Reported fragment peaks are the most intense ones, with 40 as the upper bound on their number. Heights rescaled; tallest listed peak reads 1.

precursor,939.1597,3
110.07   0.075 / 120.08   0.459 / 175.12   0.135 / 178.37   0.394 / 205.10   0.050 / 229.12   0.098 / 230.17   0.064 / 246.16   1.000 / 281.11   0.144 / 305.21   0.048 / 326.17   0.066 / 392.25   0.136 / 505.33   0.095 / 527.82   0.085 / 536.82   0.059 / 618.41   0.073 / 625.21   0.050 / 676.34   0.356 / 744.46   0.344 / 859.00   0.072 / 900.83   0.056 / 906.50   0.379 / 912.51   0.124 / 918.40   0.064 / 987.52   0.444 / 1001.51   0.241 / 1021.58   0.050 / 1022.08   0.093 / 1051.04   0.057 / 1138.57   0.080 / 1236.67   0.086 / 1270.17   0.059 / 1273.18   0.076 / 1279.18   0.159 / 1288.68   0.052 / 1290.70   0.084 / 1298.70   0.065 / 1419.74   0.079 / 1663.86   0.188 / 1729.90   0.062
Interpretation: [TMTpro]-SIIGS[Phospho]PGRPFPALHPLDIMADAR
Probability: 0.99
Lower-ranked matches: none close
Molecular formula: C117[13C]7H201N32[15N]2O36PS
Theoretical neutral mass: 2814.4577 Da
Bond coverage: 11 of 22
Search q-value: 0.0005
Source protein: Nuclear receptor corepressor 2 (Ncor2, Q9WU42)
Protein's organism: Mus musculus
Precursor neutral mass: 2814.457 Da
Fragment matches:
imm(H): 110.07
imm(F): 120.08
y1: 175.12
int(LD): 229.12
y2: 246.16
whole tag: 305.21
int(PLD): 326.17
b1: 392.25
b2: 505.33
b8-H3PO4(2+): 527.82
b3: 618.41
y6: 676.34
b5-H3PO4: 744.46
b14-H3PO4(2+): 859.00
precursor-H3PO4(3+): 906.50
y18(2+): 987.52
y9: 1001.51
b17-H3PO4(2+): 1021.58
b17-H3PO4(2+) iso1: 1022.08
y10: 1138.57
b21-H3PO4(2+): 1236.67
y13: 1419.74
y15: 1663.86

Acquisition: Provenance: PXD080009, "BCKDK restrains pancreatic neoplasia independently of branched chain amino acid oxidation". In terms of species, the sample is from Mus musculus. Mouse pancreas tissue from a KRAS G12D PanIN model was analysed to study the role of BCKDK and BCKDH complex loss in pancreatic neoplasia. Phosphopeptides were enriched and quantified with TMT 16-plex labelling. Conditions of this sample: material: pancreas tissue; extract: phosphopeptide enrichment (Fe-NTA). Proteins were digested with trypsin. Acquisition details: instrument Orbitrap Fusion Lumos, fragmentation HCD.